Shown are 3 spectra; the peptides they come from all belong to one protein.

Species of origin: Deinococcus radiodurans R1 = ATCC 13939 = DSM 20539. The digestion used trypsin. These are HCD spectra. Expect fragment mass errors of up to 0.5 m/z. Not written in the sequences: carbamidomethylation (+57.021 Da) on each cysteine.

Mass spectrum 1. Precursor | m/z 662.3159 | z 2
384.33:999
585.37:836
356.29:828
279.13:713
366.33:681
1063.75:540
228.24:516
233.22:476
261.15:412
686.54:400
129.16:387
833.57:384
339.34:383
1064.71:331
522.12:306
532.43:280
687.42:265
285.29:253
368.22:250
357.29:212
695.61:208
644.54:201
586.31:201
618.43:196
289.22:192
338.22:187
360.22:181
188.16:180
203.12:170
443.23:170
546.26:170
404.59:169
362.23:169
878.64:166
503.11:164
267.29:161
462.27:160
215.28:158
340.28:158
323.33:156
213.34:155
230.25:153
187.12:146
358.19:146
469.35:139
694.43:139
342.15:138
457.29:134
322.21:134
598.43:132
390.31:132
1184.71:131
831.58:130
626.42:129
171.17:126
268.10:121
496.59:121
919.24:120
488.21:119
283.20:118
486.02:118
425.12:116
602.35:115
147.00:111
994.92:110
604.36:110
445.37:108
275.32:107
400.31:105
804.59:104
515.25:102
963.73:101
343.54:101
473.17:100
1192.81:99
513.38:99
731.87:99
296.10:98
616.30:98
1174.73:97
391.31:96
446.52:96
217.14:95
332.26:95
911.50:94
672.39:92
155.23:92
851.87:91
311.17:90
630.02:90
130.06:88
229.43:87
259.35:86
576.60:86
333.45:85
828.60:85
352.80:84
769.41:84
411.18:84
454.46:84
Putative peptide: METEFTPGNVAK [0.99]
Fragment ions: 129.16 = y1-H2O, 233.22 = a2, 261.15 = b2, 362.23 = b3, 473.17 = b4-H2O, 488.21 = y5, 585.37 = y6, 586.31 = y6+i, 686.54 = y7, 833.57 = y8, 1063.75 = y10, 1064.71 = y10+i, 1192.81 = y11

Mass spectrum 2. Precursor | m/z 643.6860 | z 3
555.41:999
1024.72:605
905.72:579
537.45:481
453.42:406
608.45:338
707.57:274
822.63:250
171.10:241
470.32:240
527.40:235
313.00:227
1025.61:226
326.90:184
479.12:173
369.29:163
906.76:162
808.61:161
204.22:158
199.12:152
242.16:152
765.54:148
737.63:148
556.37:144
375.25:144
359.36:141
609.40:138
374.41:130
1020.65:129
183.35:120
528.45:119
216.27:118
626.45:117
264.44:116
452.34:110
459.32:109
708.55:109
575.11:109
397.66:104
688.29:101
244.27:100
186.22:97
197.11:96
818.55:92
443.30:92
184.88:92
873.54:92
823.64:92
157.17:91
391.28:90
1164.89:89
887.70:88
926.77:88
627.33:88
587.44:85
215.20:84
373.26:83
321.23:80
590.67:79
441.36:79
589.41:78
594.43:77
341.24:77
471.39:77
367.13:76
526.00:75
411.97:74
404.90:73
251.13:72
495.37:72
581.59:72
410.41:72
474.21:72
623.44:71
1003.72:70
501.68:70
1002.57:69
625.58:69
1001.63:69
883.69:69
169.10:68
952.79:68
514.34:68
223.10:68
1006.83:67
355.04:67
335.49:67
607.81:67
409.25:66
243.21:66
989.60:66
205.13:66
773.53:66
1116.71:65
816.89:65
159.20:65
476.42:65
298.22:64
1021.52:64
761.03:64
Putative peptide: LRDGIPLGSDPTVAYGLGK [0.99]
Fragment ions: 159.20 = y3^2, 186.22 = y2-H2O, 204.22 = y2, 326.90 = b6^2, 374.41 = y4, 404.90 = y8^2, 411.97 = b8^2, 453.42 = y9^2, 537.45 = y5, 555.41 = b5, 556.37 = b5+i, 608.45 = y6, 609.40 = y6+i, 688.29 = y14^2 or b14-H2O^2, 707.57 = y7, 708.55 = y7+i, 737.63 = a7, 765.54 = b7, 808.61 = y8, 822.63 = b8, 823.64 = b8+i, 905.72 = y9, 906.76 = y9+i, 1020.65 = y10, 1021.52 = y10+i, 1024.72 = b10, 1025.61 = b10+i

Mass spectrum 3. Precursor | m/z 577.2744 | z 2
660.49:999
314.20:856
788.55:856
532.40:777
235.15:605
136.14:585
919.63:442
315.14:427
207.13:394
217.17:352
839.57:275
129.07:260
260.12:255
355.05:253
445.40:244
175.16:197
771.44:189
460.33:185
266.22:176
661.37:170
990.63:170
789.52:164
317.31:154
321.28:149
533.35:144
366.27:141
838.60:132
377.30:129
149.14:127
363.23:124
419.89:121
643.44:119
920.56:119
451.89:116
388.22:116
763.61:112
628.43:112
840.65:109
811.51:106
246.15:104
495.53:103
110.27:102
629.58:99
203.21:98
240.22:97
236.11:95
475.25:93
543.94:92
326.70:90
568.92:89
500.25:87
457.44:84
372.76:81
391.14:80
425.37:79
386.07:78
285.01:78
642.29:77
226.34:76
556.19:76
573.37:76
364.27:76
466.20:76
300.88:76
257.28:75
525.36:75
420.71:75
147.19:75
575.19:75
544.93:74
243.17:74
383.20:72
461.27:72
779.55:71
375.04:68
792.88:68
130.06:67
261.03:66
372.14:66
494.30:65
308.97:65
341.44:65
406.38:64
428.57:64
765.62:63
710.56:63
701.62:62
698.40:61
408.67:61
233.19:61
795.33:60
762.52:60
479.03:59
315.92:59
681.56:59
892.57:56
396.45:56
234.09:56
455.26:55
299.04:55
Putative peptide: YAMQQSGAAAR [0.99]
Fragment ions: 175.16 = y1, 207.13 = a2, 217.17 = b2-H2O, 235.15 = b2, 246.15 = y2, 317.31 = y3, 366.27 = b3, 388.22 = y4, 445.40 = y5, 460.33 = y9^2, 494.30 = b4, 532.40 = y6, 533.35 = y6+i, 643.44 = y7-NH3, 660.49 = y7, 661.37 = y7+i, 788.55 = y8, 789.52 = y8+i, 919.63 = y9, 920.56 = y9+i, 990.63 = y10

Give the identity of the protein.
Endolytic murein transglycosylase (mltG, Q9RRE0).

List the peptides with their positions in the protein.
YAMQQSGAAAR (78-88), METEFTPGNVAK (193-204), LRDGIPLGSDPTVAYGLGK (243-261).

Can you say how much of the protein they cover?
Sequence coverage is 12% (42 of 343 residues).